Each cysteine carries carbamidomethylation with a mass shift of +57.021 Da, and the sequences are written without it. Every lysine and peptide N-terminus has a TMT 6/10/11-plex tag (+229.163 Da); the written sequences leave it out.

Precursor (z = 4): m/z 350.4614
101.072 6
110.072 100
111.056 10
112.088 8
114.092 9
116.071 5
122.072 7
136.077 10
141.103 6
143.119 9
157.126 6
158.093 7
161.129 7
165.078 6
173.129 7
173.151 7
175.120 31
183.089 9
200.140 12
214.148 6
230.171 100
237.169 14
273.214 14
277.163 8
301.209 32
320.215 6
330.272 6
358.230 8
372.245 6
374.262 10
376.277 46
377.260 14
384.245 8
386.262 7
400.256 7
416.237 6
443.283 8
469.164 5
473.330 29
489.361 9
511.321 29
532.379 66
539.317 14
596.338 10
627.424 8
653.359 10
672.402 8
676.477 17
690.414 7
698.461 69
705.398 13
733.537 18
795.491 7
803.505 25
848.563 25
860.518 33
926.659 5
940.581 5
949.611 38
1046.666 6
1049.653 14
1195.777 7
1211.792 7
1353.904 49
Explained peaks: 175.120 [y1] | 532.379 [y2] | 803.505 [y5] | 860.518 [y6] | 301.209 [b1] | 539.317 [b3] | 596.338 [b4] | 653.359 [b5] | 158.093 [y1-NH3] | 384.245 [b2-H2O] | 273.214 [a1] | 374.262 [a2] | 511.321 [a3] | 110.072 [H immonium] | 112.088 [R-NH3 immonium] | 230.171 [whole tag]
Top hit: ATHGGVDKR (confidence 99%)
Mods: only the fixed ones | Error: +1.4 ppm | Source protein: Alkyl hydroperoxide reductase AhpD (ahpD, Q0KBM7) | Residues: 108-116 | Cleavage: one end was not made by the enzyme

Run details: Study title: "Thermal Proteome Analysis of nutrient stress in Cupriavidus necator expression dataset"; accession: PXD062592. The sample comes from Cupriavidus necator H16. The sample: strain: H16; material: cells. Enzyme: trypsin. The measurements were made on Q Exactive. Processing: isotope clusters collapsed and converted to charge 1; other peaks left as measured.